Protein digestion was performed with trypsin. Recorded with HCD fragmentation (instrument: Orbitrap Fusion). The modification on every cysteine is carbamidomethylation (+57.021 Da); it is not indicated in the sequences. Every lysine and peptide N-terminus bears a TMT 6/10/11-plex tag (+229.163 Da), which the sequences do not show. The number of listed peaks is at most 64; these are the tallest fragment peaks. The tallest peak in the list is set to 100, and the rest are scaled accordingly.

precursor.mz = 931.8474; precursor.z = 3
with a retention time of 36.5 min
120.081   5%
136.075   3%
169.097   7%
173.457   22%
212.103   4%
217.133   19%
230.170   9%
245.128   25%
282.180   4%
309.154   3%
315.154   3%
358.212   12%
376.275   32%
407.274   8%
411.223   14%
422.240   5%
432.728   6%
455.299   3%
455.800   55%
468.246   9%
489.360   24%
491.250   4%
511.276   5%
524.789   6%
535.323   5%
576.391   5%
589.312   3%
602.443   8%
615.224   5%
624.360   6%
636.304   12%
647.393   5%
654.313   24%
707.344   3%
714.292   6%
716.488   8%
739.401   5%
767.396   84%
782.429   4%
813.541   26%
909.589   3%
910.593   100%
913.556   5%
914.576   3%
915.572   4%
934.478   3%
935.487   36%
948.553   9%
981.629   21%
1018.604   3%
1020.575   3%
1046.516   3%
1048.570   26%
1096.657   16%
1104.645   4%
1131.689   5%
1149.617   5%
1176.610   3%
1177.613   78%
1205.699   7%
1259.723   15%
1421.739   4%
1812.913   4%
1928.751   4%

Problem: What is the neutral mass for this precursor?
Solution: (m/z − 1.00728) × 3 = 2792.520 Da.

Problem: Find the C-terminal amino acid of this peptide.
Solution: The residue is lysine (K).

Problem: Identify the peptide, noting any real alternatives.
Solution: CTYLPALEPFLYDAPPNILK - almost certain, 99%

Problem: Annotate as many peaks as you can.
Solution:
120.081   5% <F immonium>
136.075   3% <Y immonium>
169.097   7% <internal PA>
173.457   22% <unassigned>
212.103   4% <internal PN>
217.133   19% <internal PF-28>
230.170   9% <intact tag>
245.128   25% <internal PF>
282.180   4% <internal LPA>
309.154   3% <internal PPN>
315.154   3% <unassigned>
358.212   12% <internal PFL>
376.275   32% <y1>
407.274   8% <y5^2>
411.223   14% <internal PALE>
422.240   5% <internal PPNI>
432.728   6% <unassigned>
455.299   3% <unassigned>
455.800   55% <y6^2>
468.246   9% <unassigned>
489.360   24% <y2>
491.250   4% <b2>
511.276   5% <unassigned>
524.789   6% <unassigned>
535.323   5% <internal PPNIL>
576.391   5% <unassigned>
589.312   3% <unassigned>
602.443   8% <y3>
615.224   5% <unassigned>
624.360   6% <unassigned>
636.304   12% <b3-18>
647.393   5% <unassigned>
654.313   24% <b3>
707.344   3% <internal PFLYDA>
714.292   6% <unassigned>
716.488   8% <y4>
739.401   5% <a4>
767.396   84% <b4>
782.429   4% <unassigned>
813.541   26% <y5>
909.589   3% <unassigned>
910.593   100% <y6>
913.556   5% <unassigned>
914.576   3% <unassigned>
915.572   4% <unassigned>
934.478   3% <unassigned>
935.487   36% <b6>
948.553   9% <unassigned>
981.629   21% <y7>
1018.604   3% <unassigned>
1020.575   3% <a7>
1046.516   3% <unassigned>
1048.570   26% <b7>
1096.657   16% <y8>
1104.645   4% <unassigned>
1131.689   5% <unassigned>
1149.617   5% <a8>
1176.610   3% <unassigned>
1177.613   78% <b8>
1205.699   7% <unassigned>
1259.723   15% <y9>
1421.739   4% <b10>
1812.913   4% <b13>
1928.751   4% <unassigned>